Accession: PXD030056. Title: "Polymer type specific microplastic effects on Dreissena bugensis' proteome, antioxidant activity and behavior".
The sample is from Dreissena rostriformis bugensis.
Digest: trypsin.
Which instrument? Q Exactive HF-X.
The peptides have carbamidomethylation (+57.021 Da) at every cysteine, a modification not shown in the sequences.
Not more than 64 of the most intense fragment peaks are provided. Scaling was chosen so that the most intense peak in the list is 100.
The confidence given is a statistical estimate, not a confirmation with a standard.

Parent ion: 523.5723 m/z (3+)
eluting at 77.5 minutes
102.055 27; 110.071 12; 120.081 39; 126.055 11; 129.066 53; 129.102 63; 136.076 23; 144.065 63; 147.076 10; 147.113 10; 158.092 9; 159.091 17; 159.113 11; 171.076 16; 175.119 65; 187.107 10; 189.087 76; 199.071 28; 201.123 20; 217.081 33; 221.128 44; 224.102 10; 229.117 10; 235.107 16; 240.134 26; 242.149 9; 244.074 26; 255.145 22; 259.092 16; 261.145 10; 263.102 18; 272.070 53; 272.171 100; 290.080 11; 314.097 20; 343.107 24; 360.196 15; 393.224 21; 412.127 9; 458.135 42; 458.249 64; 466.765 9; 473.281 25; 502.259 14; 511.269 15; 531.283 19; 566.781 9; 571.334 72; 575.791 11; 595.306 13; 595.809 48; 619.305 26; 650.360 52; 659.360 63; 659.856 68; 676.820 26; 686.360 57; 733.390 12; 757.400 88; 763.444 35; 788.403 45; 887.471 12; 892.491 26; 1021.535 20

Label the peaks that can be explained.
175.119 is y1+ +R | 393.224 is y3+ +AF | 650.360 is y5+ +KE | 763.444 is y6+ +I | 892.491 is y7+ +E | 1021.535 is y8+ +E | 511.269 is y8++ | 575.791 is y9++ +E | 619.305 is y10++ +S | 676.820 is y11++ +D | 217.081 is b2+ +DT | 158.092 is y1-NH3+ | 502.259 is y8-H2O++ | 566.781 is y9-H2O++ | 199.071 is b2-H2O+ | 314.097 is b3-H2O+ | 189.087 is a2+ | 102.055 is imm(E) | 120.081 is imm(F)

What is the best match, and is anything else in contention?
{"DTDSEEEIKEAFR": 0.99}

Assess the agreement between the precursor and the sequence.
A theoretical m/z of 523.5740 puts the error at -3.3 ppm.